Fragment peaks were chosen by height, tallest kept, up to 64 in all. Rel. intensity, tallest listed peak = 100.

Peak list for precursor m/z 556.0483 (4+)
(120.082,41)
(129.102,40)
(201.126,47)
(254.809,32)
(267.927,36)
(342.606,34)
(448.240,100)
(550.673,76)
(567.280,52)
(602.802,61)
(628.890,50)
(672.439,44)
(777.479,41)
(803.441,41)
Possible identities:
1. KYKADSVPDEAITELLMAAR	60%
2. something unlisted	40%
Interpreted peaks: y4 (448.240), b10^2 (567.280), b11^2 (602.802), y7 (803.441)

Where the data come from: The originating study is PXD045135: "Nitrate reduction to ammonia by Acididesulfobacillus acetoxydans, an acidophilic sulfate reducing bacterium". The origin of the sample is Acididesulfobacillus acetoxydans. Recorded for this sample: strain: DSM 29876; material: cells; medium: anoxic basal medium with glycerol and yeast extract; time: mid-exponential phase; treatment: nitrate as electron acceptor (20 mM nitrate). Proteins were cut into peptides with trypsin. Acquired on Orbitrap Exploris 480 with HCD.